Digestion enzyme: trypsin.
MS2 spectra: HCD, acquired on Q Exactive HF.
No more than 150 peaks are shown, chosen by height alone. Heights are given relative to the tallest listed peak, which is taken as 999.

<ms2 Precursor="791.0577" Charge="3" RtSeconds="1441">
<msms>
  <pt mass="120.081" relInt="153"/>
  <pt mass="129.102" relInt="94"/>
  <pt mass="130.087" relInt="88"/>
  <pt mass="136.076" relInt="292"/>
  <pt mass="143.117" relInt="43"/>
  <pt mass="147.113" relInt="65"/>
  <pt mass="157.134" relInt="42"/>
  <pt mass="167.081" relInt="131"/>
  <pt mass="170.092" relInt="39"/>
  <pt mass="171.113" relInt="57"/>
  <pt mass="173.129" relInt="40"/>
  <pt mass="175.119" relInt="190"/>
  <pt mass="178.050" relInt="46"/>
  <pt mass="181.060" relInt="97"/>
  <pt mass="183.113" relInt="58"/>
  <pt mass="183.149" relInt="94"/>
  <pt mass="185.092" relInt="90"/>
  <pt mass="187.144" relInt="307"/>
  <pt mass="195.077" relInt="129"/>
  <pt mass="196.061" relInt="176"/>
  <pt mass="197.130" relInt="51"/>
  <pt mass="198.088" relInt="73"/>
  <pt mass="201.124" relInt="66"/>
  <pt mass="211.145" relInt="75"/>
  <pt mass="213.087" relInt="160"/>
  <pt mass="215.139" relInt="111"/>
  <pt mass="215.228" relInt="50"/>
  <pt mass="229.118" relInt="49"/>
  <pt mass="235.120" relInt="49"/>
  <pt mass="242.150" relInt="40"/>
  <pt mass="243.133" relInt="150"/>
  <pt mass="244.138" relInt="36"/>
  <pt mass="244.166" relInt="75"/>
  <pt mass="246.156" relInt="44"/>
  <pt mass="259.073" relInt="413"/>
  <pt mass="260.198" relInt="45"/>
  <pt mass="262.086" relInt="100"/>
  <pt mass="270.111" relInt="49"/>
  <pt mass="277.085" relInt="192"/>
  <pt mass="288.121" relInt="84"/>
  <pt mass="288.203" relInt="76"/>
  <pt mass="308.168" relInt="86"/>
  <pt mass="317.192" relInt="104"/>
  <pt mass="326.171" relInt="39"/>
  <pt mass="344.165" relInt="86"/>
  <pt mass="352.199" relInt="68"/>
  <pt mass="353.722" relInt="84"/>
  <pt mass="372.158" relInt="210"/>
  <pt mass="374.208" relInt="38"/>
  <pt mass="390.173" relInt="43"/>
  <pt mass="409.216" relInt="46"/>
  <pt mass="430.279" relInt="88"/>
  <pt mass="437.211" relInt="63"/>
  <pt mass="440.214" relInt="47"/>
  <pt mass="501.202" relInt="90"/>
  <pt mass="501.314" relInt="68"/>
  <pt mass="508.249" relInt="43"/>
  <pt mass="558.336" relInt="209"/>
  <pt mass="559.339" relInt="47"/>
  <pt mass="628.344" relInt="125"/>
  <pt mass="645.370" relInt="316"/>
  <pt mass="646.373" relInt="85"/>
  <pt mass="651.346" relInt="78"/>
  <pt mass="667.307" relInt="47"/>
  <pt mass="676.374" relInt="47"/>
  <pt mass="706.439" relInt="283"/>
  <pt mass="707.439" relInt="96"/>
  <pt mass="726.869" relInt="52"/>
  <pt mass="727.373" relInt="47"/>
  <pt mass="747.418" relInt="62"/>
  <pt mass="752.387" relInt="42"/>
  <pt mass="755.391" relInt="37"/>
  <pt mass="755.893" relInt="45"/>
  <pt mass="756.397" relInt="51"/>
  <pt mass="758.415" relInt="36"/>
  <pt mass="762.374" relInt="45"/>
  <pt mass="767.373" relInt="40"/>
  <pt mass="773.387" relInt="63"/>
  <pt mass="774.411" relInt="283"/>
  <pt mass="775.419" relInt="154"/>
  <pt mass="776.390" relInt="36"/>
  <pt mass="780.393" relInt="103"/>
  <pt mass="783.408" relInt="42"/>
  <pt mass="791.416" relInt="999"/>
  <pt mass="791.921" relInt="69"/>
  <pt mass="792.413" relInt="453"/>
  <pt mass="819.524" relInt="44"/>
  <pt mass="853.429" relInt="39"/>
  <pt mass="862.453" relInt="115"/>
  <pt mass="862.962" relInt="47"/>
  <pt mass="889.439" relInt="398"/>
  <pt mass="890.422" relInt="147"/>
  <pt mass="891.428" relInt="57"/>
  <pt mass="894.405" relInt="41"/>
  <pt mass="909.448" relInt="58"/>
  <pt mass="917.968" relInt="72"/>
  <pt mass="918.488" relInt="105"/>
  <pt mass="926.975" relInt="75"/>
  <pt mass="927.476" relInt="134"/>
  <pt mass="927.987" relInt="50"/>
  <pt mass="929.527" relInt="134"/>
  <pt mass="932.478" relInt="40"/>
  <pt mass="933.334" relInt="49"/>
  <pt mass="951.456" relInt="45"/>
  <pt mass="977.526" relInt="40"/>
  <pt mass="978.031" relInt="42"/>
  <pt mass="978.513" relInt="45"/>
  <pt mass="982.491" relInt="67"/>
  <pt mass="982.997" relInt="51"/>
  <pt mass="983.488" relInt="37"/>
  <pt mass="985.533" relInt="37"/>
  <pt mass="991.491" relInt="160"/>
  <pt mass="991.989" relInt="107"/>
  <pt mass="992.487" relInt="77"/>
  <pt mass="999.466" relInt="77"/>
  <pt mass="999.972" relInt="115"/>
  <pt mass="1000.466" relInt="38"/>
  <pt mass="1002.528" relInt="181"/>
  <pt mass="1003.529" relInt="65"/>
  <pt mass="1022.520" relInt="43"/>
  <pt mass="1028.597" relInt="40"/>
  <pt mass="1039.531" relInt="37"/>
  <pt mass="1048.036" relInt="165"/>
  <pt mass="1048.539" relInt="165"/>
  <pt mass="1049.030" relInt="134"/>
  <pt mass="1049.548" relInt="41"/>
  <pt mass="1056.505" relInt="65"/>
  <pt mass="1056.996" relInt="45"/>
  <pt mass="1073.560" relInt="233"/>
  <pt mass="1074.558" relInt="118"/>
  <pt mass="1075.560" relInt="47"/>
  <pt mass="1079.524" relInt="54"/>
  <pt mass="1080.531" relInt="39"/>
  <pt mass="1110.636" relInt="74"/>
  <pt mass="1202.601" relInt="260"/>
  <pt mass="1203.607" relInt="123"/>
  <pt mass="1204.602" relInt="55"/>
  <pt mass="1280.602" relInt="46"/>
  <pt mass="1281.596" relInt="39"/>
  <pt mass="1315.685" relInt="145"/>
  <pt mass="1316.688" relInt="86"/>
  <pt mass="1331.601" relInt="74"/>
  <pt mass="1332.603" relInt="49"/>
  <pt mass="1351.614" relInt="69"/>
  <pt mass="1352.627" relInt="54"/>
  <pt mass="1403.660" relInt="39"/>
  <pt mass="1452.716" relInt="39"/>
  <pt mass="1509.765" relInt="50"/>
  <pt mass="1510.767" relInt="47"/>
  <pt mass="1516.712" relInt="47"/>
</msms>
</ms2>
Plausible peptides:
* EM[Oxidation]LEETLGHLEALDESGALAAR	0.90
PTMs: oxidation on M2 | Calculated mass: 2370.1373 Da | Error: +5.9 ppm | Cleavages seen: 19 of 21 | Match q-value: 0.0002 | Measured neutral mass: 2370.151 Da | Order not shown by the fragments: E1-M2, T6-L7
Fragment annotation: 175.119 y1, 246.156 y2, 317.192 y3, 430.279 y4, 501.314 y5, 558.336 y6, 645.370 y7, 774.411 y8, 889.439 y9, 1002.528 y10, 1073.560 y11, 1202.601 y12, 1315.685 y13, 726.869 y14^2, 1509.765 y15, 755.391 y15^2, 862.453 y17^2, 926.975 y18^2, 991.491 y19^2, 1048.036 y20^2, 277.085 b2, 390.173 b3, 628.344 y7-17, 756.397 y8-18, 917.968 y18-18^2, 982.491 y19-18^2, 1039.531 y20-17^2, 213.087 b2-64, 259.073 b2-18, 326.171 b3-64, 372.158 b3-18, 501.202 b4-18, 1351.614 b12-18, 143.117 internal-LG-28, 171.113 internal-LG, 187.144 internal-TL-28, 197.130 internal-TL-18, 201.124 internal-LD-28, 215.139 internal-TL, 229.118 internal-LD, 242.150 internal-GAL, 243.133 internal-LE, 409.216 internal-TLGH, 437.211 internal-GHLE, 244.138 internal-LE isotope, 559.339 y6 isotope, 646.373 y7 isotope, 727.373 y14^2 isotope, 755.893 y15^2 isotope, 775.419 y8 isotope, 927.476 y18^2 isotope, 982.997 y19-18^2 isotope, 991.989 y19^2 isotope, 992.487 y19^2 2nd isotope, 1003.529 y10 isotope, 1048.539 y20^2 isotope, 1074.558 y11 isotope, 1075.560 y11 2nd isotope, 1203.607 y12 isotope, 1204.602 y12 2nd isotope, 1316.688 y13 isotope, 1352.627 b12-18 isotope, 1510.767 y15 isotope